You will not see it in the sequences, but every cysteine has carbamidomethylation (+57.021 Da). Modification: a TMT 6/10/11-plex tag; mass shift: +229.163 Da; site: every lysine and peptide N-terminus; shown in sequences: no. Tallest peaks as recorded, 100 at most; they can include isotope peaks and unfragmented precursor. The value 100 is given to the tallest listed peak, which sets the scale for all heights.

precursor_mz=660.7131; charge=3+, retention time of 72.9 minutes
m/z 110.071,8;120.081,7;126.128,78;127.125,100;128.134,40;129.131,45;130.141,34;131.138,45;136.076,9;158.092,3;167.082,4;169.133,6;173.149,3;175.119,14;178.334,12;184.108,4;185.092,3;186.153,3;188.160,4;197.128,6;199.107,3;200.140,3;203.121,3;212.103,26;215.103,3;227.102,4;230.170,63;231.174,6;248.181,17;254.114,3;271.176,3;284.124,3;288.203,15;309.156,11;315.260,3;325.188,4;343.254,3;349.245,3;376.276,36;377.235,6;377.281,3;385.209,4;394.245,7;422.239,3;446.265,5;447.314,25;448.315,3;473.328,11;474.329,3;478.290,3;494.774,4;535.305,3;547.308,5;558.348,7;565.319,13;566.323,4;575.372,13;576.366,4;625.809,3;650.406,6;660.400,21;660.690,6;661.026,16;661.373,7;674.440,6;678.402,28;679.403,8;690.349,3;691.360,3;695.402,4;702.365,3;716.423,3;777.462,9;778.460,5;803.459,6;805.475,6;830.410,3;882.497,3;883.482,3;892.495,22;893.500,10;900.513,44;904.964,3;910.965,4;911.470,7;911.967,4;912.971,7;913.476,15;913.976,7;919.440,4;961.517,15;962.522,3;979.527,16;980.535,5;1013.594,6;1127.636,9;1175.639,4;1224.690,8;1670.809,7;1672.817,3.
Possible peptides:
#1 FTSIVDSPVMVQAK	secure, 99%
Modified residues: only the fixed ones
Calculated mass: 1979.1167 Da
Bond coverage: 12 of 13
Stretches of unproven order: P8-V9
Assignments: 127.125: reporter | 126.128: reporter | 230.170: tag ion | 131.138: reporter | 129.131: reporter | 128.134: reporter | 376.276: y1 | 130.141: reporter | 678.402: b4 | 447.314: y2 | 892.495: b6 | 979.527: b7 | 961.517: b7-H2O | 575.372: y3 | 565.319: b3 | 893.500: b6 iso1 | 777.462: b5 | 679.403: b4 iso1 | 120.081: immonium F | 558.348: y3-NH3 | 805.475: y5 | 674.440: y4 | 231.174: tag ion iso1 | 377.235: b1 | 650.406: a4 | 547.308: b3-H2O | 778.460: b5 iso1 | 980.535: b7 iso1 | 1175.639: b9 | 566.323: b3 iso1 | 349.245: a1 | 535.305: y13+++ | 448.315: y2 iso1 | 962.522: b7-H2O iso1 | 377.281: y1 iso1 | 478.290: b2

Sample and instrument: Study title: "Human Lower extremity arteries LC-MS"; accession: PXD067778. The biological source of the sample is Homo sapiens. Recorded for this sample: material: lower extremity artery. Digestion protease: trypsin. The peptide ions were fragmented by HCD; the mass spectrometer was TripleTOF 5600.